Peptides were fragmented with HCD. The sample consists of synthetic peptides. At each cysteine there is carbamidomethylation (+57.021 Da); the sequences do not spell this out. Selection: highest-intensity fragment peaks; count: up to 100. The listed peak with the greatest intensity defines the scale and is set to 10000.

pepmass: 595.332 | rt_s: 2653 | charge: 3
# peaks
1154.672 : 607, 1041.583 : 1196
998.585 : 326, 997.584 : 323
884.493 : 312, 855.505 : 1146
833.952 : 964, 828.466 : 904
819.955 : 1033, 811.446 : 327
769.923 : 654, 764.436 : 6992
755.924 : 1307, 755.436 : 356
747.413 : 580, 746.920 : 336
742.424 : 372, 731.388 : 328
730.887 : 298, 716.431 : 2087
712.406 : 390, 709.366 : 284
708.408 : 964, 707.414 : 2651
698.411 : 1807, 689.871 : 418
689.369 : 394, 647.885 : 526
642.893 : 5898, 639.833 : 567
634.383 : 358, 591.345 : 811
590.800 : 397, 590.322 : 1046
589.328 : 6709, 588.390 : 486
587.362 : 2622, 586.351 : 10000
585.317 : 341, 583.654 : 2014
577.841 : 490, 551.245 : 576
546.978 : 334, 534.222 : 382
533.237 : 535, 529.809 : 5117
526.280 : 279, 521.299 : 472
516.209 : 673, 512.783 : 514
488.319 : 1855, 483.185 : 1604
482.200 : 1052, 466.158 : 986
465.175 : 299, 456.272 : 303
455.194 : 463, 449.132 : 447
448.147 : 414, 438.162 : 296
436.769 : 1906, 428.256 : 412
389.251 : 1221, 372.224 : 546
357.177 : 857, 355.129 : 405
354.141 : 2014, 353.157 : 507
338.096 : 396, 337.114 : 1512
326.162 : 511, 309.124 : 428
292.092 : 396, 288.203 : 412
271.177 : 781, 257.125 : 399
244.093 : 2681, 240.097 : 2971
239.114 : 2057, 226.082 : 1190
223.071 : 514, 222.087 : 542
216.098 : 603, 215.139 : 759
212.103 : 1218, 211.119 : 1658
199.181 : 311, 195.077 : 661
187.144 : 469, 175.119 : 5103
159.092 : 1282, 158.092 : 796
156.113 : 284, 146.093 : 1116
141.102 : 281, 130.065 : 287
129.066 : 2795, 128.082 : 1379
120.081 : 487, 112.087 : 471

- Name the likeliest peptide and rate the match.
  QQNEILWREVVTLR (0.99)

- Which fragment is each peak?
  y1 175.119, y2 288.203, y3 389.251, y4 488.319, y6 716.431, y7^2 436.769, y8^2 529.809, y9^2 586.351, y10^2 642.893, y11^2 707.414, y12^2 764.436, y13^2 828.466, b2 257.125, y1-17 158.092, y2-17 271.177, y3-17 372.224, y7-17 855.505, y7-17^2 428.256, y8-17 1041.583, y8-17^2 521.299, y9-17 1154.672, y9-17^2 577.841, y10-17^2 634.383, y12-18^2 755.436, y12-17^2 755.924, y13-17^2 819.955, b2-18 239.114, b2-17 240.097, b3-18 353.157, b3-17 354.141, b4-18 482.200, b4-17 483.185, b10-18^2 639.833, b11-18^2 689.369, prec-18^3 589.328, internal TL-28 187.144, internal TL 215.139, internal NE-28 216.098, internal NE-18 226.082, internal NE 244.093, internal NEI 357.177, internal LWR 456.272, internal LWRE 585.317, immonium R-17 112.087, immonium W 159.092, b11-18^2 isotope 689.871

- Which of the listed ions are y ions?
  y1, y2, y3, y4, y6, y7, y8, y9, y10, y11, y12 and y13.

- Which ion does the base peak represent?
  The signal at m/z 586.351 is annotated y9^2: the last 9 residues (LWREVVTLR), charge 2+.

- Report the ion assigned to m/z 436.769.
  The peak at m/z 436.769 is the ion y7^2, which here means the last 7 residues (REVVTLR), charge 2+.